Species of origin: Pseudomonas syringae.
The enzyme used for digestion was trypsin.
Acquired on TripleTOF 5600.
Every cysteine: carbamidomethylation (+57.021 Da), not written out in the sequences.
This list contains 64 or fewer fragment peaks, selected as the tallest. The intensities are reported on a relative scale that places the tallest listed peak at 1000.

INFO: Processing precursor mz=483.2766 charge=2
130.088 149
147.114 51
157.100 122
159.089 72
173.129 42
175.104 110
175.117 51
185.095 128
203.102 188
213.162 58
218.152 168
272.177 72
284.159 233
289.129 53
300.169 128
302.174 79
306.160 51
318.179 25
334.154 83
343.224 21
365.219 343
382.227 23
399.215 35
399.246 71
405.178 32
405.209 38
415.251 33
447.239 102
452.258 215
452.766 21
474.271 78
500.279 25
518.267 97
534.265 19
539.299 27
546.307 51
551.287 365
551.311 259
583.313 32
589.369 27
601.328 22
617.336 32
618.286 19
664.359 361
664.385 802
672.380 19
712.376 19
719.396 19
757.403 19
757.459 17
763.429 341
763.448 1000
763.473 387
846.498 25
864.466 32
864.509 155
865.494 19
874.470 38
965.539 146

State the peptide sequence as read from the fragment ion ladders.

A neutral mass of 964.539 Da follows from the precursor at m/z 483.2766 with charge 2+.

Series: y; read from: C-terminus; start: water plus a proton (19.018):
y1 147.114: +128.096 = K
y2 218.152: +71.038 = A
y3 365.219: +147.067 = F
y4 551.287: +186.068 = W
y5 664.385: +113.098 = L/I
y6 763.448: +99.063 = V
y7 864.509: +101.061 = T
Remainder from the last y ion to MH+: 101.04 = T

The b-ion series, read from the N-terminus, with a start of 1.007 (one proton):
b2 203.102: +202.095 = tentatively A + M, or T + T, order unknown
b3 302.174: +99.072 = V
b4 415.251: +113.077 = L/I
b5 601.328: +186.077 = W
(MH+ - H2O) less the final b ion: 346.21 = residues not identified by this step

Record: peptide TTVLWFAK, matched; mass 964.538 Da, calculated. Telling L from I takes more than these masses.

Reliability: 99%
Annotation:
147.114 y1
218.152 y2
365.219 y3
551.287 y4
664.385 y5
763.448 y6
382.227 y6++
864.509 y7
203.102 b2
302.174 b3
415.251 b4
601.328 b5
130.088 y1-NH3
534.265 y4-NH3
846.498 y7-H2O
185.095 b2-H2O
284.159 b3-H2O
583.313 b5-H2O
175.104 a2
474.271 precursor-H2O++
213.162 internal VL
272.177 internal LW-CO
300.169 internal LW
306.160 internal WF-CO
334.154 internal WF
447.239 internal LWF
546.307 internal VLWF
159.089 immonium W